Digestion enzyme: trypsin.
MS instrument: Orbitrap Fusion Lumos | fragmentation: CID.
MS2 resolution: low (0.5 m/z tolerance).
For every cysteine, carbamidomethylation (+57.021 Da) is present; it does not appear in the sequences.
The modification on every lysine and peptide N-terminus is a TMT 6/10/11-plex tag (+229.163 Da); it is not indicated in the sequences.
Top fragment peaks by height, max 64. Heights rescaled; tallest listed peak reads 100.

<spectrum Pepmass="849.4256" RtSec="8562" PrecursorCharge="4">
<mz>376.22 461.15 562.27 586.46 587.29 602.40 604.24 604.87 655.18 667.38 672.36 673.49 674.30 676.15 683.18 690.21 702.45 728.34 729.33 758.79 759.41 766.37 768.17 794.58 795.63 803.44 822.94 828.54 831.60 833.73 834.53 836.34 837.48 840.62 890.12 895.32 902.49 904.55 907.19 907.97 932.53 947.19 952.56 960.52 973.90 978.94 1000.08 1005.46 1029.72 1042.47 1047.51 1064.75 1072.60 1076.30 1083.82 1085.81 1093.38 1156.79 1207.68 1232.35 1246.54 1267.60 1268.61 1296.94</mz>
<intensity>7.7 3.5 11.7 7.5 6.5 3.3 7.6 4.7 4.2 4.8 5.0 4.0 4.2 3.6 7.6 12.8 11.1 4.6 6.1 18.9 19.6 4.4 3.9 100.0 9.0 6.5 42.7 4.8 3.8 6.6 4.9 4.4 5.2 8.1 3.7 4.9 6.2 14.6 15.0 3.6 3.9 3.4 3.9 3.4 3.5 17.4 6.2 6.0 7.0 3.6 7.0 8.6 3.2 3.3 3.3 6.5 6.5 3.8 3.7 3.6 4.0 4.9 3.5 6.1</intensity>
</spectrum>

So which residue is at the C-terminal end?
Arginine, i.e. R.

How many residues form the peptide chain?
Length: 28 residues.

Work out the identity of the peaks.
794.58 → b13²⁺
759.41 → b12²⁺
907.19 → b15²⁺
904.55 → y15²⁺
690.21 → y6
562.27 → y5
702.45 → b11²⁺
1064.75 → b17²⁺
1047.51 → y9
803.44 → y7
1000.08 → b16²⁺
672.36 → y6-H2O
1267.60 → y11
828.54 → b6
932.53 → y8
1207.68 → b9
461.15 → y4
1268.61 → y11 isotope

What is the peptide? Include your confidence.
#1 ELDALGHELPVLAPQWEGYDELQTDGNR: almost certain, 99%

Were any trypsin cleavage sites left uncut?
No, none.